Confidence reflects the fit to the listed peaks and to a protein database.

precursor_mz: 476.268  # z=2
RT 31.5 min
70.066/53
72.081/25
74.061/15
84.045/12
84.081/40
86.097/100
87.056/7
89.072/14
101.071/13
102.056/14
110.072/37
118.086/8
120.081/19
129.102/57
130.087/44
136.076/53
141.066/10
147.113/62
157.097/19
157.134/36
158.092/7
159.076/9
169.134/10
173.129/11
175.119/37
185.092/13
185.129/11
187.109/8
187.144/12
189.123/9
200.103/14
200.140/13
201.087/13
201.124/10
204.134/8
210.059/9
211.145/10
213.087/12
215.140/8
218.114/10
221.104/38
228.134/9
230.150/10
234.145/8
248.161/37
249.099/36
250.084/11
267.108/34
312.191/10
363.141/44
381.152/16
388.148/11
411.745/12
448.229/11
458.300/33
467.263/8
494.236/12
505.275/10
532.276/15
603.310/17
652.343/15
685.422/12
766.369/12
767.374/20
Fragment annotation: [(70.066, "immonium P"), (74.061, "immonium T"), (84.045, "immonium E-H2O"), (84.081, "immonium K-NH3"), (86.097, "immonium L/I"), (87.056, "immonium N"), (102.056, "a1"), (110.072, "immonium H"), (129.102, "y1-H2O"), (130.087, "y1-NH3"), (147.113, "y1"), (187.144, "int. LT-CO"), (200.140, "int. NL-CO"), (211.145, "int. LP"), (215.140, "int. LT"), (228.134, "int. NL"), (230.150, "y2-H2O"), (248.161, "y2"), (249.099, "b2-H2O"), (267.108, "b2"), (312.191, "int. PLT"), (363.141, "b3-H2O"), (381.152, "b3"), (411.745, "y7++"), (458.300, "y4"), (467.263, "parent-H2O++"), (494.236, "b4"), (685.422, "y6")]
Possible sequences:
- EHNLPLTK (very high, 99%)
Mods: none
Formula: C42H70N12O13
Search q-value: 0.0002
Protein match: Sec1 family domain-containing protein 1 (sly-1, Q20364)
Position in protein: 533-540
Neutral mass: 950.521 Da

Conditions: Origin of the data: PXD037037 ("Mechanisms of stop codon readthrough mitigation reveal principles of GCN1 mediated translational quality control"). Species in the dataset: Caenorhabditis elegans and Homo sapiens. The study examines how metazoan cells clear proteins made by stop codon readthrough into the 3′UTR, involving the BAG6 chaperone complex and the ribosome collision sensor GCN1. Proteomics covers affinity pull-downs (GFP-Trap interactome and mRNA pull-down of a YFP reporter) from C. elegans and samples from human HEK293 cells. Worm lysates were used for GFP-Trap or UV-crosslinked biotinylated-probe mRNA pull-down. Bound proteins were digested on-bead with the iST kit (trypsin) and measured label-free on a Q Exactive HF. Protease used: trypsin. Acquired on Q Exactive HF with HCD.